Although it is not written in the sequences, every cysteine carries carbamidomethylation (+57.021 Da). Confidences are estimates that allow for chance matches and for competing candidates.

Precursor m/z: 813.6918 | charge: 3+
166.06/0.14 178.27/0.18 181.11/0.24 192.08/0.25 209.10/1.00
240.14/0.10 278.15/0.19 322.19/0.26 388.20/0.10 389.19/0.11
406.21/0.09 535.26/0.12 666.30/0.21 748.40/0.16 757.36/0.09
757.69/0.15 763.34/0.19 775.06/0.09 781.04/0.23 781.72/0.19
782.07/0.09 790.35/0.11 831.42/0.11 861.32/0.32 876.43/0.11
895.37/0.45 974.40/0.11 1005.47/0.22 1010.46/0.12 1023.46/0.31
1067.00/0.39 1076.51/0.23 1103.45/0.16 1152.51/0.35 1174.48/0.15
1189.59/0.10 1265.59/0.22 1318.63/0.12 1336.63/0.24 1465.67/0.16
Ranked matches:
1. AHLS(+79.97)ENELEALEKNDMEQMK, near certain
Modifications: phosphorylation on S4; Chemical formula: C97H160N27O40PS2; Calculated monoisotopic mass: 2438.0495 Da; Precursor error: +1.7 ppm
Interpreted peaks: 278.15: y2 | 406.21: y3 | 535.26: y4 | 666.30: y5 | 895.37: y7 | 1023.46: y8 | 1152.51: y9 | 1265.59: y10 | 1336.63: y11 | 1465.67: y12 | 209.10: b2 | 322.19: b3 | 861.32: b7 | 974.40: b8 | 1103.45: b9 | 1174.48: b10 | 388.20: y3-18 | 389.19: y3-17 | 1010.46: y17-98^2 | 1067.00: y18-98^2 | 763.34: b7-98 | 876.43: b8-98 | 1005.47: b9-98 | 1076.51: b10-98 | 1189.59: b11-98 | 1318.63: b12-98 | 181.11: a2 | 781.04: precursor-98^3

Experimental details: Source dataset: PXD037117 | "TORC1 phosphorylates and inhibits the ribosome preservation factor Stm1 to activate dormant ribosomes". Organisms in this study: Saccharomyces cerevisiae and Homo sapiens. Sample conditions: extract: phosphopeptides (Fe(III)-IMAC enrichment). What were the spectra measured on? Orbitrap Fusion Lumos.